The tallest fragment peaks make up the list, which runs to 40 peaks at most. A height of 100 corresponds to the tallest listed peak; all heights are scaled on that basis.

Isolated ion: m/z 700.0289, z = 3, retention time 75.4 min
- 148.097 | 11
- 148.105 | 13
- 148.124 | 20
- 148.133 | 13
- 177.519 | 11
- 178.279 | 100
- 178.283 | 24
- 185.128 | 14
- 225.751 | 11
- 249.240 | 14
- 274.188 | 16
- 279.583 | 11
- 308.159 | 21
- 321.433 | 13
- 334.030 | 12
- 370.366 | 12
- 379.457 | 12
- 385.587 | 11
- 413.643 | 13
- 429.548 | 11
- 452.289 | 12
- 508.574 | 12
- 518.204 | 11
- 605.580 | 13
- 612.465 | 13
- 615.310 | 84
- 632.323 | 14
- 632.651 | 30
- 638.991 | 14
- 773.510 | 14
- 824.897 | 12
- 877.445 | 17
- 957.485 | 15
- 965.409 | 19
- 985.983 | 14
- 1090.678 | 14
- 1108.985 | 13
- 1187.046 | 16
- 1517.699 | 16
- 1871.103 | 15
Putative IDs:
  LAPAVLVIEDIDSM[+15.9949]PEDVR - tentative, 60%
  other - tentative, 40%
Ions assigned:
615.310 → y(5)
308.159 → y(5)++
274.188 → y(2)
957.485 → y(17)++
185.128 → b(2)
452.289 → b(5)

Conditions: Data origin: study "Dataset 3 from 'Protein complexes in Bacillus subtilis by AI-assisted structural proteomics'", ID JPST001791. Material from Bacillus subtilis subsp. subtilis str. 168 was analysed. Sample details: strain: 168; material: cells, soluble proteome; treatment: in-cell crosslinking with DSSO; extract: crosslinked peptides enriched by cation exchange and size exclusion chromatography. Proteins were digested with trypsin. The instrument was Orbitrap Fusion Lumos.